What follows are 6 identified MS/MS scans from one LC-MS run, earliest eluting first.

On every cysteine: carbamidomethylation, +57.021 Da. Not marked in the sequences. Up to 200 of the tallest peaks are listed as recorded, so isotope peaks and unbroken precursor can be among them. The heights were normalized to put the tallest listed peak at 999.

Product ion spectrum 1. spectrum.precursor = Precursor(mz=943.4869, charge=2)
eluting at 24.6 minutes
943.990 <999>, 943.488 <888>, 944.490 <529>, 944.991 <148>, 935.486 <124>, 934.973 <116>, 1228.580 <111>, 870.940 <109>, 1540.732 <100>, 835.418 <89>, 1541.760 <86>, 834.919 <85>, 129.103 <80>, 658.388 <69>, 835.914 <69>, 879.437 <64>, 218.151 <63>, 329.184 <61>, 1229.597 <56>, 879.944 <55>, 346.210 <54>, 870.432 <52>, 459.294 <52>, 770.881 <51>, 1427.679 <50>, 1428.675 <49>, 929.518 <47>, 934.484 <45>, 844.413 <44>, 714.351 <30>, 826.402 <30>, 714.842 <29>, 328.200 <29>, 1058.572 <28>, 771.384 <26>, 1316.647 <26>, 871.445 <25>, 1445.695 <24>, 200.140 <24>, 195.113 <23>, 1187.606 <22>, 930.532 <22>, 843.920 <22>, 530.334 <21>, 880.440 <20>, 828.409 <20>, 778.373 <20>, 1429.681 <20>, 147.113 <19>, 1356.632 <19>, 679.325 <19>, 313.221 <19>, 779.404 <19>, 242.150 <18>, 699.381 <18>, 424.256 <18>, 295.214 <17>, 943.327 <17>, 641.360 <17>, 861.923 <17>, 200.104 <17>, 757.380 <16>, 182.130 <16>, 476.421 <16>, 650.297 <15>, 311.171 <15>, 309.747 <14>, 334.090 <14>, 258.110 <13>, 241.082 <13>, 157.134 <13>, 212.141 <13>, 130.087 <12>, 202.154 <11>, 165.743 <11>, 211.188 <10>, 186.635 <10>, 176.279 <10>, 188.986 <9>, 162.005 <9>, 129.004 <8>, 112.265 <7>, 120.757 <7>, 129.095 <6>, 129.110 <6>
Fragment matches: 147.113 y1 +K | 218.151 y2 +A | 346.210 y3 +Q | 459.294 y4 +L | 530.334 y5 +A | 658.388 y6 +Q | 929.518 y8 +RD | 1058.572 y9 +E | 1187.606 y10 +E | 1316.647 y11 +E | 1445.695 y12 +E | 843.920 y14^2 +IQ | 879.437 y15^2 +A | 200.140 b2 +KA | 313.221 b3 +I | 699.381 b6 +QEE | 828.409 b7 +E | 1228.580 b10 +ERD | 1356.632 b11 +Q | 1427.679 b12 +A | 714.351 b12^2 | 770.881 b13^2 +L | 834.919 b14^2 +Q | 870.432 b15^2 +A | 129.103 y1-18 | 130.087 y1-17 | 328.200 y3-18 | 329.184 y3-17 | 641.360 y6-17 | 714.842 y12-17^2 | 778.373 y13-18^2 | 870.940 y15-17^2 | 182.130 b2-18 | 295.214 b3-18 | 424.256 b4-17 | 826.402 b14-17^2 | 861.923 b15-17^2 | 934.484 p-18^2 | 934.973 p-17^2 | 943.488 p^2 | 200.104 internal QA | 242.150 internal IQ | 258.110 internal QE | 771.384 b13^2 13C | 835.418 b14^2 13C | 835.914 b14^2 13C2 | 871.445 y15-17^2 13C | 879.944 y15^2 13C | 880.440 y15^2 13C2 | 943.990 p^2 13C | 944.490 p^2 13C2 | 944.991 p^2 13C3 | 1428.675 b12 13C | 1429.681 b12 13C2
Call: KAIQEEEERDQALQAK
Probability correct: 0.99
Also possible: n/a
Protein match: Probable splicing factor YJU2B (YJU2B, P13994)

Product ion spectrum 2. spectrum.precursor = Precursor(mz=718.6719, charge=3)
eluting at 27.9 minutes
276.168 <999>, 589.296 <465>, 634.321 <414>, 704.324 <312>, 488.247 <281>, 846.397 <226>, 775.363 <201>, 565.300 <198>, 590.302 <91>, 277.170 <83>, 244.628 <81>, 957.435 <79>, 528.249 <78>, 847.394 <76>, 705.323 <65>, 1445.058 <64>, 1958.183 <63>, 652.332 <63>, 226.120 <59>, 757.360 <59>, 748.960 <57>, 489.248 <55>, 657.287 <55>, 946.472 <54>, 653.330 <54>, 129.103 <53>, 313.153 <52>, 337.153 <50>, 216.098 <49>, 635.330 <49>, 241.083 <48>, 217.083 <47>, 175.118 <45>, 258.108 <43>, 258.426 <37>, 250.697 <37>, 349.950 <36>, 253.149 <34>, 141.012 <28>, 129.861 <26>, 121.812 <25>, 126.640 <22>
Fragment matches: 175.118 y1 +R | 276.168 y2 +T | 488.247 y4 +PD | 244.628 y4^2 | 589.296 y5 +T | 704.324 y6 +D | 775.363 y7 +A | 846.397 y8 +A | 565.300 b5 | 652.332 b6 +S | 957.435 y9-18 | 337.153 b3-18 | 634.321 b6-18 | 946.472 b10-18 | 216.098 internal SQ | 217.083 internal DT | 226.120 internal PAG | 258.108 internal QE | 313.153 internal SPAG | 277.170 y2 13C | 489.248 y4 13C | 590.302 y5 13C | 635.330 b6-18 13C | 653.330 b6 13C | 705.323 y6 13C | 847.394 y8 13C
Call: (-17.03)-QDKPLSPAGSSQEAADTPDTR
Probability correct: 0.90
Also possible: n/a
Protein match: Probable splicing factor YJU2B (YJU2B, P13994)

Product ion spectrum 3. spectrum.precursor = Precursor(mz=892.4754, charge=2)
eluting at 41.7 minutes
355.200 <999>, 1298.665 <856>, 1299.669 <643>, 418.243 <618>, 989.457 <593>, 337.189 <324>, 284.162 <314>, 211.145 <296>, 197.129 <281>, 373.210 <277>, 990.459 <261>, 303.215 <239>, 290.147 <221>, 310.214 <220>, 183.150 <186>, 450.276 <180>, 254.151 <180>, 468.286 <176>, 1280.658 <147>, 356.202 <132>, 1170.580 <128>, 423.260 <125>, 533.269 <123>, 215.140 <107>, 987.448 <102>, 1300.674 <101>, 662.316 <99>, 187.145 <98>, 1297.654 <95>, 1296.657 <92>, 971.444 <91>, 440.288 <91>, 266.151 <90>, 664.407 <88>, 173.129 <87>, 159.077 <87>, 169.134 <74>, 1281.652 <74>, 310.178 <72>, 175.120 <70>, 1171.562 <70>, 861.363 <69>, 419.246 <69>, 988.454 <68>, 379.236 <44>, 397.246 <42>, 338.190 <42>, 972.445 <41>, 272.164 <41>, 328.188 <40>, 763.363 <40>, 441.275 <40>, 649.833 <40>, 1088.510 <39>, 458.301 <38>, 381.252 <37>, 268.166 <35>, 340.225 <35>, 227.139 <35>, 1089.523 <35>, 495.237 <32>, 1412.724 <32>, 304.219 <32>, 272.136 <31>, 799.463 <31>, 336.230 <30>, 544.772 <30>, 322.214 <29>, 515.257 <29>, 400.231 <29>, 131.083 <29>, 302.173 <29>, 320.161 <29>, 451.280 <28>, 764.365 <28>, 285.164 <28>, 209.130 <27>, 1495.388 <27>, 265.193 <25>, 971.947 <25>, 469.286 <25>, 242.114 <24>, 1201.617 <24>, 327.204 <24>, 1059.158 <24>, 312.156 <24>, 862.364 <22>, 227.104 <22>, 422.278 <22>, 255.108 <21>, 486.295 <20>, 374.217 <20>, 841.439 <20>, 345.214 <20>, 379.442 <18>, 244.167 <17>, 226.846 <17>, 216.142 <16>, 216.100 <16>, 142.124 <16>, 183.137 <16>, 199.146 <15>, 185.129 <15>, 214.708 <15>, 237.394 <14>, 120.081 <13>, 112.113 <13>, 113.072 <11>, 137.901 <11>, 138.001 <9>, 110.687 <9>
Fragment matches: 303.215 y2 +RK | 418.243 y3 +D | 533.269 y4 +D | 662.316 y5 +E | 763.363 y6 +T | 989.457 y8 +PE | 495.237 y8^2 | 544.772 y9^2 +V | 1201.617 y10 +L | 1298.665 y11 +P | 649.833 y11^2 | 159.077 b2 +AS | 272.164 b3 +L | 373.210 b4 +T | 486.295 b5 +I | 400.231 y3-18 | 515.257 y4-18 | 971.444 y8-18 | 1280.658 y11-18 | 254.151 b3-18 | 355.200 b4-18 | 468.286 b5-18 | 131.083 a2 | 244.167 a3 | 345.214 a4 | 458.301 a5 | 169.134 internal VP-28 | 183.150 internal IP-28 | 187.145 internal LT-28 | 197.129 internal VP | 211.145 internal IP | 215.140 internal LT | 227.104 internal PE | 272.136 internal DR | 284.162 internal SLT-18 | 302.173 internal SLT | 310.214 internal PLV | 216.142 internal LT 13C | 285.164 internal SLT-18 13C | 304.219 y2 13C | 356.202 b4-18 13C | 374.217 b4 13C | 419.246 y3 13C | 469.286 b5-18 13C | 764.365 y6 13C | 972.445 y8-18 13C | 990.459 y8 13C | 1281.652 y11-18 13C | 1299.669 y11 13C | 1300.674 y11 13C2
Call: ASLTIPLVPETEDDRK
Probability correct: 0.99
Also possible: n/a
Protein match: Probable splicing factor YJU2B (YJU2B, P13994)

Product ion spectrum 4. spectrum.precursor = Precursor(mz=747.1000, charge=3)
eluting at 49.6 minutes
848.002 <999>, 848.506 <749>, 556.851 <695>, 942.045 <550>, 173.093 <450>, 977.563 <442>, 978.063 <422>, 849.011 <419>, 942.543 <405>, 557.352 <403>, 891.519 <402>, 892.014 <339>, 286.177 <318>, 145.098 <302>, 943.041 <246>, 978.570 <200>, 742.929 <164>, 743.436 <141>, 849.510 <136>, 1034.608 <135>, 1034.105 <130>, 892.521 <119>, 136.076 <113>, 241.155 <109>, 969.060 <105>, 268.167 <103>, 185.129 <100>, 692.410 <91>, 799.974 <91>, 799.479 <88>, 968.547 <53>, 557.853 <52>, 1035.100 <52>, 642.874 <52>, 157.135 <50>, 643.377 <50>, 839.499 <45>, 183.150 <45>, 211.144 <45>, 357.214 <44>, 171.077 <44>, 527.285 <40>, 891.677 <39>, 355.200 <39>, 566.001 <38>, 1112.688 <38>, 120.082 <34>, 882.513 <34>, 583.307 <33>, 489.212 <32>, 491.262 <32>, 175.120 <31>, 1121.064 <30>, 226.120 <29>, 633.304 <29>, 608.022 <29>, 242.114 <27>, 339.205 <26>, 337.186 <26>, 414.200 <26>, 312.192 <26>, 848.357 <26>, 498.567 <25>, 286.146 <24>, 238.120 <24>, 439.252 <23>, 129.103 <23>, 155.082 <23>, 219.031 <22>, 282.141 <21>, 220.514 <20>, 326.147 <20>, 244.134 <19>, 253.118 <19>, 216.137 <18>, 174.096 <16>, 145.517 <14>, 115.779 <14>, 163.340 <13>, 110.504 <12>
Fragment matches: 175.120 y1 +R | 1112.688 y9 | 556.851 y9^2 | 642.874 y11^2 +GD | 692.410 y12^2 +V | 742.929 y13^2 +T | 799.479 y14^2 +I | 848.002 y15^2 +P | 891.519 y16^2 +S | 942.045 y17^2 +T | 977.563 y18^2 +A | 1034.105 y19^2 +L | 173.093 b2 +TA | 286.177 b3 +L | 357.214 b4 +A | 839.499 y15-17^2 | 882.513 y16-18^2 | 968.547 y18-18^2 | 969.060 y18-17^2 | 155.082 b2-18 | 268.167 b3-18 | 339.205 b4-18 | 527.285 b6-18 | 145.098 a2 | 183.150 internal PI-28 | 185.129 internal AL | 211.144 internal PI | 312.192 internal PIT | 583.307 internal PITVGD | 174.096 b2 13C | 557.352 y9^2 13C | 557.853 y9^2 13C2 | 643.377 y11^2 13C | 743.436 y13^2 13C | 799.974 y14^2 13C | 848.506 y15^2 13C | 849.011 y15^2 13C2 | 849.510 y15^2 13C3 | 892.014 y16^2 13C | 892.521 y16^2 13C2 | 942.543 y17^2 13C | 943.041 y17^2 13C2 | 978.063 y18^2 13C | 978.570 y18^2 13C2 | 1034.608 y19^2 13C | 1035.100 y19^2 13C2
Call: TALATSPITVGDLGIVRRRSR
Probability correct: 0.90
Also possible: n/a
Protein match: Probable splicing factor YJU2B (YJU2B, P13994)

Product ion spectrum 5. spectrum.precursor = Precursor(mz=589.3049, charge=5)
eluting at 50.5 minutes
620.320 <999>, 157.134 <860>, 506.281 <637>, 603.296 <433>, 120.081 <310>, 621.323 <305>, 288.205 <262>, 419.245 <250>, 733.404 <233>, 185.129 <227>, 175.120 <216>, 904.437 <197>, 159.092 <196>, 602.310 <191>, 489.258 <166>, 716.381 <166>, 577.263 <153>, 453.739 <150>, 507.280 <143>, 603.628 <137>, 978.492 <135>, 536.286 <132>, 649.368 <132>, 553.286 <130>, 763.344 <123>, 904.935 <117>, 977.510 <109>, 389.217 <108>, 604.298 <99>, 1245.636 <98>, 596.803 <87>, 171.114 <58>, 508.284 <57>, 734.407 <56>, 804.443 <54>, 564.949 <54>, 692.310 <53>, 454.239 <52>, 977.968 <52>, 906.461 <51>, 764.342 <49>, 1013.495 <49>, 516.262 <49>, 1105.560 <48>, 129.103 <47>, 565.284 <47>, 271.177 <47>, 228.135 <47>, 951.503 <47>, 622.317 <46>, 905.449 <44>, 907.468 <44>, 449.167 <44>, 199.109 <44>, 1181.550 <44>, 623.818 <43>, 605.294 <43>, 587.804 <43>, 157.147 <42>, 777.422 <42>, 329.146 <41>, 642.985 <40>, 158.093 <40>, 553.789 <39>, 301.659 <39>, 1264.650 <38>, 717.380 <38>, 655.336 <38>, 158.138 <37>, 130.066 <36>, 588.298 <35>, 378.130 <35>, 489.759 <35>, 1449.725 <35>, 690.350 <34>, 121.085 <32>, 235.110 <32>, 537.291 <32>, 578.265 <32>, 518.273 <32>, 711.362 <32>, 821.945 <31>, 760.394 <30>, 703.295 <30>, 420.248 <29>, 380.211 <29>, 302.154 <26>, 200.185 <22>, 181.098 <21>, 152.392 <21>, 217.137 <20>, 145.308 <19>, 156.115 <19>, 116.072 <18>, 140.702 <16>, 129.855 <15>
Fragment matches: 175.120 y1 +R | 288.205 y2 +L | 419.245 y3 +M | 506.281 y4 +S | 620.320 y5 +N | 733.404 y6 +L | 804.443 y7 +A | 951.503 y8 +F | 655.336 y11^2 +KDD | 185.129 b2 +AL | 1105.560 b20^2 | 158.093 y1-17 | 271.177 y2-17 | 602.310 y5-18 | 603.296 y5-17 | 301.659 y5-18^2 | 302.154 y5-17^2 | 716.381 y6-17 | 157.134 a2 | 171.114 internal PT-28 | 181.098 internal PT-18 | 199.109 internal PT | 228.135 internal LN | 329.146 internal QEA | 378.130 internal DDF | 449.167 internal DDFA | 536.286 internal PTLSH | 649.368 internal PTLSHI | 120.081 imm. F | 159.092 imm. W | 121.085 imm. F 13C | 158.138 a2 13C | 420.248 y3 13C | 507.280 y4 13C | 508.284 y4 13C2 | 537.291 internal PTLSH 13C | 604.298 y5-17 13C | 621.323 y5 13C | 717.380 y6-17 13C | 734.407 y6 13C
Call: ALPTLSHIQEAQSAWKDDFALNSMLR
Probability correct: 0.90
Also possible: n/a
Protein match: Probable splicing factor YJU2B (YJU2B, P13994)

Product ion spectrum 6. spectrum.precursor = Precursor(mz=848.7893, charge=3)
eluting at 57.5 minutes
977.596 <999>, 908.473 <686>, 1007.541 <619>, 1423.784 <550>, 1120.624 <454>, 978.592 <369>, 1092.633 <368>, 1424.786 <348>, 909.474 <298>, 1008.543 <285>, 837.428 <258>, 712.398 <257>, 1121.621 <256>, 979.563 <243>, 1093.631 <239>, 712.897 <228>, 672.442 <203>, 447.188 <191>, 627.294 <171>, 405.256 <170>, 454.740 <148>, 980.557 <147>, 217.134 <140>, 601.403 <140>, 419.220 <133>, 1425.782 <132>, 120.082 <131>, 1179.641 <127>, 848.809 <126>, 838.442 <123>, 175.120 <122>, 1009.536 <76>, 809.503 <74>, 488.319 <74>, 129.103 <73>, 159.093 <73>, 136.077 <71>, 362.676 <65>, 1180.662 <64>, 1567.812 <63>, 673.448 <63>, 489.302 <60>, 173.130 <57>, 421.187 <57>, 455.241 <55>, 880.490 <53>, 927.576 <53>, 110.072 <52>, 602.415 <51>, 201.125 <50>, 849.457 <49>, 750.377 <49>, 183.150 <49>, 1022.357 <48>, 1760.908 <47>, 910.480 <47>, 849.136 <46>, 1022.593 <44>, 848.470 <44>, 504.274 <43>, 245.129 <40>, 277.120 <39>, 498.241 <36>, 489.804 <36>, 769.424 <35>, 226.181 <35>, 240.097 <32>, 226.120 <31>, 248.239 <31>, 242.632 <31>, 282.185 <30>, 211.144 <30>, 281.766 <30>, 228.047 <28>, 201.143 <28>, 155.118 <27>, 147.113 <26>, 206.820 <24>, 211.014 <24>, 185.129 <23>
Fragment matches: 175.120 y1 +R | 201.143 y3^2 +LL | 488.319 y4 +S | 601.403 y5 +L | 672.442 y6 +A | 809.503 y7 +H | 405.256 y7^2 | 977.596 y9 +PA | 489.302 y9^2 | 1092.633 y10 +D | 1179.641 y11 +S | 1423.784 y13 +PF | 712.398 y13^2 | 838.442 b7 | 1567.812 b14 | 173.130 internal LS-28 | 183.150 internal PL-28 | 185.129 internal LA | 201.125 internal LS | 211.144 internal PL | 217.134 internal PF-28 | 245.129 internal PF | 282.185 internal APL | 421.187 internal DPAH | 447.188 internal PFSD | 110.072 imm. H | 120.082 imm. F | 489.804 y9^2 13C | 673.448 y6 13C | 712.897 y13^2 13C | 978.592 y9 13C | 1093.631 y10 13C | 1424.786 y13 13C | 1425.782 y13 13C2
Call: (+43.01)-MERPAPLAVLPFSDPAHALSLLR
Probability correct: 0.90
Also possible: n/a
Protein match: Kelch-like protein 21 (KLHL21, Q9UJP4)

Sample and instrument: Sample species: Homo sapiens. Proteins were subjected to digestion with trypsin. Precursors were fragmented using HCD.